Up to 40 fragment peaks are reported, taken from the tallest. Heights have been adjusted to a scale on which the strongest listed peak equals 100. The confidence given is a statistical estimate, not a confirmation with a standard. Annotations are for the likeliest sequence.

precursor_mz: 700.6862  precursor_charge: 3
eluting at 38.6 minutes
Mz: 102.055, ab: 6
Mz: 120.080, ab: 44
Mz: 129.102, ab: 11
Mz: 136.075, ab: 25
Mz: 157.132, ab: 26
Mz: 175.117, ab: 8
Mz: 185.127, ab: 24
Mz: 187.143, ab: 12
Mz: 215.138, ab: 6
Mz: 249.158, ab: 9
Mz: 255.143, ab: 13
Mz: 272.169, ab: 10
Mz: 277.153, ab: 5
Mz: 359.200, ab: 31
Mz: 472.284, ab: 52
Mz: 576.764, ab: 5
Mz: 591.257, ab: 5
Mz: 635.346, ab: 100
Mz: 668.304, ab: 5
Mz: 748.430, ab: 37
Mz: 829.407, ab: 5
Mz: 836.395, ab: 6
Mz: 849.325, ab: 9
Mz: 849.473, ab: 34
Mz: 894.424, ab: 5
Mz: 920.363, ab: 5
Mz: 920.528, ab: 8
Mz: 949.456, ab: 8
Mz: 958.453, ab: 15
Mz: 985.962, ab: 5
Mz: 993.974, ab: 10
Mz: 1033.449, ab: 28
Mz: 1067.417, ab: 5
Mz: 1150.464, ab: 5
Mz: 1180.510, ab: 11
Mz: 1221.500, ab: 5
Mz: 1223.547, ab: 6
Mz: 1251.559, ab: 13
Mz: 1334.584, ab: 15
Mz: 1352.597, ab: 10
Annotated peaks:
imm(E): 102.055
imm(F): 120.080
imm(Y): 136.075
a_2: 157.132
y_1: 175.117
b_2: 185.127
internal TL-28: 187.143
internal TL: 215.138
internal LY-28: 249.158
y_2-17: 255.143
y_2: 272.169
internal LY: 277.153
y_3: 359.200
y_4: 472.284
y_5: 635.346
y_6: 748.430
y_14^2: 829.407
y_7: 849.473
y_16-18^2: 949.456
y_16^2: 958.453
y_17^2: 993.974
b_9: 1033.449
b_10: 1180.510
b_11: 1251.559
b_12-18: 1334.584
b_12: 1352.597
Likeliest peptide: LAEEFRDGDFATLYLSPR, 0.99
Chemical formula: C95H142N24O30; Calculated monoisotopic mass: 2099.0324 Da; Backbone bonds with an ion: 12 of 17; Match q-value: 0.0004; Protein: Phosphatidylserine decarboxylase proenzyme (psd, Q9KV19); Location: 123-140; Protein's organism: Vibrio cholerae; Neutral mass: 2099.037 Da; Stretches of unproven order: F5-D9

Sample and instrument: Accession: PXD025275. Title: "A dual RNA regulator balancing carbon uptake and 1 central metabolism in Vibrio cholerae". The sample originates from Vibrio cholerae O1 biovar El Tor str. N16961. Co-immunoprecipitation proteomics to identify proteins binding the small protein VcdP in Vibrio cholerae. Wild-type cells carrying an empty vector control or a SPA-tagged VcdP over-expression plasmid were pulled down with anti-FLAG antibody, in three replicates each. Recorded for this sample: material: cell lysate immunoprecipitate; genotype: wild type with empty vector control; treatment: anti-FLAG pull-down; medium: LB; time: mid-log phase. Digestion was done with trypsin. Acquired on Q Exactive Plus with HCD.